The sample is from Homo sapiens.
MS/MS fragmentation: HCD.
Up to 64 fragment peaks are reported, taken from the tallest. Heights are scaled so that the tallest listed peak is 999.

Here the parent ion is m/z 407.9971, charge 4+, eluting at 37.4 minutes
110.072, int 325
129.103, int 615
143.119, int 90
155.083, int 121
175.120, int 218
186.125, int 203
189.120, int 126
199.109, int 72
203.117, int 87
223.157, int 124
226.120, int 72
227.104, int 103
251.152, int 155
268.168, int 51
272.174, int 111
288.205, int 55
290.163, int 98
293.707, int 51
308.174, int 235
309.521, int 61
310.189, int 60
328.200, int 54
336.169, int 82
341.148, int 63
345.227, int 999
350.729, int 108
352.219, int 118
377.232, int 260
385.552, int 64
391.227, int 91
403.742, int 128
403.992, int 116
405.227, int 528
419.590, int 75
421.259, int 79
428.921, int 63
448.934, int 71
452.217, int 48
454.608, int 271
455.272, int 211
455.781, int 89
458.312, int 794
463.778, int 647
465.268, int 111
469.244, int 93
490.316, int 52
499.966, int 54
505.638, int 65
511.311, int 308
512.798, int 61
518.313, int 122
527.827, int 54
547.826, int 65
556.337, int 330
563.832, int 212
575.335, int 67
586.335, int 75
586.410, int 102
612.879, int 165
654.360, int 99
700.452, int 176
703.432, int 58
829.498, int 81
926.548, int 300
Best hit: PGLHIGKPENKLGLR - 99%
Molecular formula: C73H125N23O19; Explained intensity: 78%; Source protein: Short/branched chain specific acyl-CoA dehydrogenase, mitochondrial (ACADSB, P45954); Taxon: Homo sapiens; Neutral mass: 1627.959 Da; Order not fixed by the main ion series: none
Assignments:
mz,ion
175.12,y(1)
288.21,y(2)
345.23,y(3)
458.31,y(4)
586.41,y(5)
293.71,y(5)²⁺
700.45,y(6)
350.73,y(6)²⁺
829.50,y(7)
926.55,y(8)
463.78,y(8)²⁺
309.52,y(8)³⁺
527.83,y(9)²⁺
556.34,y(10)²⁺
612.88,y(11)²⁺
454.61,y(12)³⁺
511.31,y(14)³⁺
155.08,b(2)
268.17,b(3)
405.23,b(4)
203.12,b(4)²⁺
518.31,b(5)
575.34,b(6)
703.43,b(7)
352.22,b(7)²⁺
465.27,b(9)²⁺
586.34,b(11)²⁺
391.23,b(11)³⁺
428.92,b(12)³⁺
328.20,y(3)-NH3
547.83,y(10)-NH3²⁺
377.23,a(4)
490.32,a(5)
403.74,precursor-NH3⁴⁺
186.13,internal GK
199.11,internal PE-CO
223.16,internal LH-CO
227.10,internal PE
251.15,internal LH
308.17,internal GLH
341.15,internal PEN
421.26,internal GLHI
469.24,internal KPEN
110.07,imm(H)
403.99,precursor-NH3⁴⁺ M+1